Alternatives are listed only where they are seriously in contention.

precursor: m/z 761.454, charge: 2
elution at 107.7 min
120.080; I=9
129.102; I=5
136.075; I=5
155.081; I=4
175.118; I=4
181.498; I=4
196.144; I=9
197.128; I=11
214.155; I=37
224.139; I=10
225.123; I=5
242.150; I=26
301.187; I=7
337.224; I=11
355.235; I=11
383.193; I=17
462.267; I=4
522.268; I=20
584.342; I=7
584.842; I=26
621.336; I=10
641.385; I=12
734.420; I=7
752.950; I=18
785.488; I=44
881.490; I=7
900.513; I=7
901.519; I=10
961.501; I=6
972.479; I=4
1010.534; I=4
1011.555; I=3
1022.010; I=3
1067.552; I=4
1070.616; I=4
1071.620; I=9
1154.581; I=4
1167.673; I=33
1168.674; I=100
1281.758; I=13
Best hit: QILPGLDPLLSSLR, probability 99%
Calculated monoisotopic mass: 1520.8926 Da; Share of listed intensity explained: 45%; Cleavages seen: 7 of 13; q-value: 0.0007; Organism: Pisum sativum; Precursor neutral mass: 1520.893 Da; Order taken from the database: Q1-I2, G5-L6, P8-L10, S11-L13
Explained peaks: [(785.488, "y7"), (214.155, "a2"), (1167.673, "y11"), (242.150, "b2"), (752.950, "precursor-17^2"), (383.193, "int. PGLD"), (337.224, "b3-18"), (355.235, "b3"), (224.139, "b2-18"), (900.513, "y8"), (584.342, "y11^2"), (225.123, "b2-17"), (175.118, "y1"), (155.081, "int. PG"), (1070.616, "y10"), (462.267, "y4")]
Further peaks fit a co-eluting peptide: QLVASGKPDSFSGEFLVPSYR (3+), giving y4 522.268, y5 621.336, y6 734.420, y7 881.490, y8 1010.534, y9 1067.552, y10 1154.581

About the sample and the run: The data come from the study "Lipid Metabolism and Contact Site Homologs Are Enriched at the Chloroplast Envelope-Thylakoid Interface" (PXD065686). Sampled organism(s): Lathyrus oleraceus. Sample details: material: chloroplast membrane fraction; extract: sucrose gradient membrane fraction, in-gel tryptic digest. Digestion: trypsin. Acquisition was done on Orbitrap Eclipse.